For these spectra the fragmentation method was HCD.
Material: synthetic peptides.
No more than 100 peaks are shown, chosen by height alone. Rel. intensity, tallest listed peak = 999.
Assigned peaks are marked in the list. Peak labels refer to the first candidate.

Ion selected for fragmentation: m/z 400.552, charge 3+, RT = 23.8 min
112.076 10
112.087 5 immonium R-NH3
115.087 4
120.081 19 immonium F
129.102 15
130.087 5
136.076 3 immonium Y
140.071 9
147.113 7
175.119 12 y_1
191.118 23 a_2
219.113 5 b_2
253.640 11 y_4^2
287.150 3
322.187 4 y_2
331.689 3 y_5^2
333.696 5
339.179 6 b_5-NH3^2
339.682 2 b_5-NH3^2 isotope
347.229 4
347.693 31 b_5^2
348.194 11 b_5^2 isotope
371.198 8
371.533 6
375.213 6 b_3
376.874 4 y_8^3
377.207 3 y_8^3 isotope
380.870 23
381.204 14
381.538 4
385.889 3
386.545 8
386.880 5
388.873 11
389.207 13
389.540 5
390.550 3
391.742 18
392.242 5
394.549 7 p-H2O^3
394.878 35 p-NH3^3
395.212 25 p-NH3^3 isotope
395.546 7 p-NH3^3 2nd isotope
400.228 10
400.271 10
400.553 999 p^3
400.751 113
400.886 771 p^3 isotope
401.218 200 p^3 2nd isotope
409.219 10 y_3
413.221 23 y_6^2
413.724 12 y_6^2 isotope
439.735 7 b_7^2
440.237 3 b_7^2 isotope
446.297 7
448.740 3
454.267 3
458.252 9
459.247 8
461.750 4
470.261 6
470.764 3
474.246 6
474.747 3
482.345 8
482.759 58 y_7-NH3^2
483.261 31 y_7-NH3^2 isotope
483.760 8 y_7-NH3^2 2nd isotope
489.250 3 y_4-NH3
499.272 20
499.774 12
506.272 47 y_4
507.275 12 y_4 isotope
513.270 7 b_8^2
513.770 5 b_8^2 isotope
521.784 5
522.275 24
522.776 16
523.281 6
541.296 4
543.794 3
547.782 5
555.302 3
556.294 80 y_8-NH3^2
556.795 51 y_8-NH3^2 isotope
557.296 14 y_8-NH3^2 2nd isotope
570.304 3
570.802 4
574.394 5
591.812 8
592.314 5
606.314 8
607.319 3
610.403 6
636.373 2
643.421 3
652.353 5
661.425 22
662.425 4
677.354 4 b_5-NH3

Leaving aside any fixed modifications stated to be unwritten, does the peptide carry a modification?
No, there is none to report.

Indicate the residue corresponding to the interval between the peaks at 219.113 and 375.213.
Subtraction gives 156.100, which matches the residue mass of arginine (R) (156.101).

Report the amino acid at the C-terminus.
R, arginine.

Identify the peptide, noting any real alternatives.
AFRYRPSFR, probability 99%